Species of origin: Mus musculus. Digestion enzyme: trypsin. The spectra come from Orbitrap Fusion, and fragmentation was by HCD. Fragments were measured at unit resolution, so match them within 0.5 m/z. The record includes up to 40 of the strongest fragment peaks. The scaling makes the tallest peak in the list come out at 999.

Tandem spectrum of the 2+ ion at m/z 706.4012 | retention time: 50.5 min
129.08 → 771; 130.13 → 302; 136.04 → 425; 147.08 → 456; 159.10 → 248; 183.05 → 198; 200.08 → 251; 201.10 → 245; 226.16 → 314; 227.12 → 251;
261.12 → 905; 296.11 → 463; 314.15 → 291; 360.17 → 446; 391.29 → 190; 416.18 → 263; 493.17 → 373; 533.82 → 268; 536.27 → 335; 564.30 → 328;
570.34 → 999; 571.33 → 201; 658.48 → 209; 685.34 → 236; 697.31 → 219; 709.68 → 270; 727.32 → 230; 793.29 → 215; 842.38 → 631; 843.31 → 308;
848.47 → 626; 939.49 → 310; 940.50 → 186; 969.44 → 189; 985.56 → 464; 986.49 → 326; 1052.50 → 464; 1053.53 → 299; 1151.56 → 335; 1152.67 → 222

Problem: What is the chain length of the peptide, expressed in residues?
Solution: Residue count: 12.

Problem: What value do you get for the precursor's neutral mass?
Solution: Take the m/z, subtract 1.00728, multiply what remains by 2, and you get 1410.788 Da.

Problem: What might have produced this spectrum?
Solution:
- LSLLHYDPIVNK	confident

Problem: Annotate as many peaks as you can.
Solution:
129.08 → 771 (y1-H2O); 130.13 → 302 (n/a); 136.04 → 425 (imm(Y)); 147.08 → 456 (y1); 159.10 → 248 (n/a); 183.05 → 198 (b2-H2O); 200.08 → 251 (n/a); 201.10 → 245 (b2); 226.16 → 314 (n/a); 227.12 → 251 (n/a);
261.12 → 905 (y2); 296.11 → 463 (b3-H2O); 314.15 → 291 (b3); 360.17 → 446 (y3); 391.29 → 190 (n/a); 416.18 → 263 (n/a); 493.17 → 373 (y8 2+); 533.82 → 268 (n/a); 536.27 → 335 (a5); 564.30 → 328 (b5);
570.34 → 999 (y5); 571.33 → 201 (y5 iso1); 658.48 → 209 (n/a); 685.34 → 236 (y6); 697.31 → 219 (precursor-H2O 2+); 709.68 → 270 (n/a); 727.32 → 230 (b6); 793.29 → 215 (n/a); 842.38 → 631 (b7); 843.31 → 308 (b7 iso1);
848.47 → 626 (y7); 939.49 → 310 (b8); 940.50 → 186 (b8 iso1); 969.44 → 189 (n/a); 985.56 → 464 (y8); 986.49 → 326 (y8 iso1); 1052.50 → 464 (b9); 1053.53 → 299 (b9 iso1); 1151.56 → 335 (b10); 1152.67 → 222 (b10 iso1)

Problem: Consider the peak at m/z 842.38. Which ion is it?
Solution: The peak at m/z 842.38 belongs to b7, i.e. the first 7 residues (LSLLHYD), charge 1+.

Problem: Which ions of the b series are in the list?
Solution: b2, b3, b5, b6, b7, b8, b9 and b10.